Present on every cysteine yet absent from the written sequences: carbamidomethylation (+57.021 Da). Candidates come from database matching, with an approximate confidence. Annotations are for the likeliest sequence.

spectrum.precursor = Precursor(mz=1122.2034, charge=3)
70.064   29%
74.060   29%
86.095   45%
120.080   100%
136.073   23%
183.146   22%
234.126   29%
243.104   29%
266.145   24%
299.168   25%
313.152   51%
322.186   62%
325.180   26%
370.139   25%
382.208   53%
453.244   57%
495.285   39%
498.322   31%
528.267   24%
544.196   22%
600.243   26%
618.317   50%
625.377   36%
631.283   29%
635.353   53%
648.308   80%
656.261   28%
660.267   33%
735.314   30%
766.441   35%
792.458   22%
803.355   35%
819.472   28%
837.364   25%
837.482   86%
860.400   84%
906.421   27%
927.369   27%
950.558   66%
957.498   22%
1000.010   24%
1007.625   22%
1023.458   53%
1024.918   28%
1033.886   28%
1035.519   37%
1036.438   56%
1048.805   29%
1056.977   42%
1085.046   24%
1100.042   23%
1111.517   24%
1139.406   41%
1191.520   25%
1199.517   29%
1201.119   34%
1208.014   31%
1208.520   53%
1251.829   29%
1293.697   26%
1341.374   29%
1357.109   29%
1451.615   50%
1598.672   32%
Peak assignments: 70.064 [Imm-P], 74.060 [Imm-T], 86.095 [Imm-L/I], 120.080 [Imm-F], 136.073 [Imm-Y], 322.186 [y2], 382.208 [b5], 453.244 [b6], 631.283 [y4-NH3], 635.353 [b8-H2O], 648.308 [y4], 766.441 [b9], 819.472 [b10-H2O], 837.482 [b10], 860.400 [y6], 950.558 [b11], 1023.458 [y7], 1036.438 [y16++], 1191.520 [y9-H2O], 1199.517 [y20-NH3++], 1208.014 [y20++], 1208.520 [y20++ isotope], 1293.697 [b15], 1451.615 [y11], 1598.672 [y12]
Interpretation: GGPAVASILAIGTANPDNFFNQADYPDYYFR [probable, 90%]
Theoretical neutral mass: 3363.5837 Da | Precursor error: +1.4 ppm | Share of listed intensity explained: 51% | Backbone bonds with an ion: 12 of 30 | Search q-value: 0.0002 | Protein: Stilbene synthase 10 (STS10, A0A1B2LQT6) | Position in protein: 18-48 | Order not fixed by the main ion series: G1-V5, S7-L9, G12-N15, P16-F19, N21-D24, P26-D27, F30-R31

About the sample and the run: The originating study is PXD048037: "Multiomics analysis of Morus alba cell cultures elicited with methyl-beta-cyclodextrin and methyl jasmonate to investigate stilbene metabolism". Taxonomy: Morus alba. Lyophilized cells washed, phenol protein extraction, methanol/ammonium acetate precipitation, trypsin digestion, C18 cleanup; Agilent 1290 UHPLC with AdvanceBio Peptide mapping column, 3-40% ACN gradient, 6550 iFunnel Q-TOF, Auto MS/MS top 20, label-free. Sample conditions: material: suspension culture cells; extract: total protein, phenol extraction, tryptic digest. Enzyme used for proteolysis: trypsin. Run on 6550 iFunnel Q-TOF LC/MS, fragmented with CID.